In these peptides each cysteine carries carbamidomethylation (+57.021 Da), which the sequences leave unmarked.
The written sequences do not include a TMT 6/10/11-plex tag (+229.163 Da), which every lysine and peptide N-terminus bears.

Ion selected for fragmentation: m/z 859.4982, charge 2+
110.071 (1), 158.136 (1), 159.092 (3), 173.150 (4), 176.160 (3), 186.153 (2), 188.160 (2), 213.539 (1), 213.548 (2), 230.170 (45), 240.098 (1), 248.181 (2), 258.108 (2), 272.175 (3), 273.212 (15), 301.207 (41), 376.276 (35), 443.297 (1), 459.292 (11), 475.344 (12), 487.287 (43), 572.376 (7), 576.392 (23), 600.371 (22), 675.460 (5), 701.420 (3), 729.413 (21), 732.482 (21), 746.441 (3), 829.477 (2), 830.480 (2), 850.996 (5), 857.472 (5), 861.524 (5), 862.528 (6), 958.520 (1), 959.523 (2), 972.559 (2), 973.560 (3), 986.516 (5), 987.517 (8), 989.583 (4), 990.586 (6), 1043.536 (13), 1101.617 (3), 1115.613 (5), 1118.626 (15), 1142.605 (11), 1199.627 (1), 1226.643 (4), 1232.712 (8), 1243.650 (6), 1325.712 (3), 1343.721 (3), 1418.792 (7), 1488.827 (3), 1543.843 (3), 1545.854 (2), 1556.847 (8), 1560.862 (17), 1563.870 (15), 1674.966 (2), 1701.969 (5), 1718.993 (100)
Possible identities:
1. AWIEQEGVTVK 99%
Molecular formula: C73[13C]8H130N16[15N]2O22 | Theoretical neutral mass: 1716.9816 Da | Precursor error: +0.1 ppm | Bonds covered: 10 of 10 | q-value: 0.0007 | Organism: Homo sapiens | Precursor neutral mass: 1716.982 Da
Assigned peaks: 376.276 -> y1, 475.344 -> y2, 576.392 -> y3, 675.460 -> y4, 732.482 -> y5, 861.524 -> y6, 989.583 -> y7, 1118.626 -> y8, 301.207 -> b1, 487.287 -> b2, 600.371 -> b3, 729.413 -> b4, 857.472 -> b5, 986.516 -> b6, 1043.536 -> b7, 1142.605 -> b8, 1243.650 -> b9, 972.559 -> y7-NH3, 273.212 -> a1, 459.292 -> a2, 572.376 -> a3, 701.420 -> a4, 829.477 -> a5, 958.520 -> a6, 240.098 -> internal EQ-H2O, 258.108 -> internal EQ, 159.092 -> imm W, 230.170 -> tag ion, 862.528 -> y6 isotope, 959.523 -> a6 isotope, 973.560 -> y7-NH3 isotope

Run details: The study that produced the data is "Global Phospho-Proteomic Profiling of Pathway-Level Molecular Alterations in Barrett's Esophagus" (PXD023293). Taxonomy: Homo sapiens. Conditions of this sample: material: esophageal biopsy; multiplexed: Barrett's esophagus, paired adjacent normal and non-Barrett's control biopsies. The peptides result from digestion with trypsin. Instrument used: Q Exactive HF-X. Peaks come from MaxQuant's processed lists, in which most multiply charged fragments are given as 1+.